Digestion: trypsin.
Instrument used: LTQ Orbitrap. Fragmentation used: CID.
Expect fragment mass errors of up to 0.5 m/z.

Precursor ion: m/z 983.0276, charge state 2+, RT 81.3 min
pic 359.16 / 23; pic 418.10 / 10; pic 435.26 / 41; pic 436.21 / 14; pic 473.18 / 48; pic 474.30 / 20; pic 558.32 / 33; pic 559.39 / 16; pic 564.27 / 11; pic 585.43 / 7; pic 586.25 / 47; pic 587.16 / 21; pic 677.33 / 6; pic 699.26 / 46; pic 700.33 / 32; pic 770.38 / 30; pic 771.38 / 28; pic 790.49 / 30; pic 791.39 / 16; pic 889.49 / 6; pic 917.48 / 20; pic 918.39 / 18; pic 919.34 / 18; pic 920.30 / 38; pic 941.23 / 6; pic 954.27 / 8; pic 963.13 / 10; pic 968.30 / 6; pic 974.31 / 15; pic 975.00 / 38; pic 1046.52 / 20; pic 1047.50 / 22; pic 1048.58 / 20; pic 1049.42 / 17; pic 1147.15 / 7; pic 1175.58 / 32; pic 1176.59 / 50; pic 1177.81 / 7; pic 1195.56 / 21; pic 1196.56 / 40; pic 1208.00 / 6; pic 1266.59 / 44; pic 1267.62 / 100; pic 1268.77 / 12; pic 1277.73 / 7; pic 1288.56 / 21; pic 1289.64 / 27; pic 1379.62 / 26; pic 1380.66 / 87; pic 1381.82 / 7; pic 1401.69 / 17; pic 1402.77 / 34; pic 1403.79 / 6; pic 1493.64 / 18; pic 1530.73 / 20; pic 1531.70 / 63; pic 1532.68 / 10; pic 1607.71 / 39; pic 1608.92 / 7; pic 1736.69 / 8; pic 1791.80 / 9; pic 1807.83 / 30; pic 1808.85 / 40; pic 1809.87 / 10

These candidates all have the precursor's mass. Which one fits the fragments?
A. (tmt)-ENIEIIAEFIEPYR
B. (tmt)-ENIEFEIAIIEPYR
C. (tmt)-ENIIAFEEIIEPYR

Option C.

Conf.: 0.99
Marked peaks: 359.16 b1; 418.10 y3-17; 435.26 y3; 436.21 y3 isotope; 473.18 b2; 474.30 b2 isotope; 558.32 a3; 564.27 y4; 586.25 b3; 587.16 b3 isotope; 677.33 y5; 699.26 b4; 770.38 b5; 790.49 y6; 791.39 y6 isotope; 889.49 a6; 917.48 b6; 919.34 y7; 974.31 prec-18(2+); 975.00 prec-17(2+); 1046.52 b7; 1175.58 b8; 1195.56 y9; 1266.59 y10; 1288.56 b9; 1379.62 y11; 1401.69 b10; 1530.73 b11